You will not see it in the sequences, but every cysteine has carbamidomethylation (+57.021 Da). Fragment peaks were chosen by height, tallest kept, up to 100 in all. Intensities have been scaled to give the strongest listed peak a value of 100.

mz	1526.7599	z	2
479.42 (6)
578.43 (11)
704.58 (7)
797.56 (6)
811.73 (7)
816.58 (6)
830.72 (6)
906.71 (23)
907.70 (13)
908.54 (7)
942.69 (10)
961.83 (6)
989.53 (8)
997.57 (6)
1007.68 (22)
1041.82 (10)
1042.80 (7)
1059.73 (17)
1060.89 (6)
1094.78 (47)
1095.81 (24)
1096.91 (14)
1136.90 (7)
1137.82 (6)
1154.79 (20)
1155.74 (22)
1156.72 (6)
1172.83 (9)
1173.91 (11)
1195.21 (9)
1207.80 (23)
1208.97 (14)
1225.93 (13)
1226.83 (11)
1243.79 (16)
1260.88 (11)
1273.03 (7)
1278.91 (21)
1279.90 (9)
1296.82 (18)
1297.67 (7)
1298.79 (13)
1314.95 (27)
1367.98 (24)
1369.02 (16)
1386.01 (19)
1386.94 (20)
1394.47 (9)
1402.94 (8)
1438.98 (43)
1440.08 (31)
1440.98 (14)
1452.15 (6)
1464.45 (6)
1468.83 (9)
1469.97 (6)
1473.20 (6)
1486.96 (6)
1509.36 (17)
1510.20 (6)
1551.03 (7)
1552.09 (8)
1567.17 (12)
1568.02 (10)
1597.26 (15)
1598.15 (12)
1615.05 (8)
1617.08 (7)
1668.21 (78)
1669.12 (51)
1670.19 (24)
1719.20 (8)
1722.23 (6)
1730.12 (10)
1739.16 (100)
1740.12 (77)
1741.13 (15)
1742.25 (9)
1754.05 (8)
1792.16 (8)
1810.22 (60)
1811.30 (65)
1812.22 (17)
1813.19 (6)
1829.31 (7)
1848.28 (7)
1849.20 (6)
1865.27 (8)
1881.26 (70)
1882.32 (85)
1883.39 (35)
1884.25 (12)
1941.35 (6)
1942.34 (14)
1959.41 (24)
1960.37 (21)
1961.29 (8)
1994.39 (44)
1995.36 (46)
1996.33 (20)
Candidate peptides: {"TEDSGLQTQVIAAATQCALSTSQLVACTK": "fairly confident"}
Mods: only the fixed ones | Elemental formula: C125H214N36O48S2 | Error: +6.5 ppm | Intensity explained: 74% | Bond coverage: 14 of 28 | Protein match: Talin-1 (TLN1, Q9Y490) | Position in protein: 693-721
Fragment assignments: 479.42 y4 | 578.43 y5 | 906.71 y8 | 907.70 y8+i | 942.69 b9-H2O | 1007.68 y9 | 1041.82 b10-H2O | 1059.73 b10 | 1060.89 b10+i | 1094.78 y10 | 1095.81 y10+i | 1154.79 b11-H2O | 1155.74 b11-NH3 | 1156.72 b11-NH3+i | 1172.83 b11 | 1207.80 y11 | 1208.97 y11+i | 1225.93 b12-H2O or y23^2 | 1243.79 b12 | 1260.88 y12-H2O | 1278.91 y12 | 1279.90 y12+i | 1296.82 b13-H2O | 1297.67 b13-H2O+i | 1314.95 b13 | 1367.98 b14-H2O | 1369.02 b14-H2O+i | 1386.01 b14 | 1386.94 b14+i | 1438.98 y13 | 1440.08 y13+i | 1486.96 b15 | 1567.17 y14 | 1568.02 y14+i | 1615.05 b16 | 1668.21 y15 | 1669.12 y15+i | 1722.23 y16-NH3 | 1739.16 y16 | 1740.12 y16+i | 1792.16 y17-H2O | 1810.22 y17 | 1811.30 y17+i | 1829.31 b18-NH3 | 1881.26 y18 | 1882.32 y18+i | 1941.35 b19-H2O | 1942.34 b19-NH3 | 1959.41 b19 | 1960.37 b19+i | 1994.39 y19 | 1995.36 y19+i

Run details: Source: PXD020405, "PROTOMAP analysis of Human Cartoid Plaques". Organism(s): Homo sapiens. Sample details: material: carotid atherosclerotic plaque tissue; clinical group: carotid atherosclerosis; method: SDS-PAGE in-gel tryptic digest, label-free LC-MS/MS; fraction: gel band 2. Digestion enzyme: trypsin. Spectra were acquired by CID fragmentation. Fragment m/z values are accurate only to about 0.5.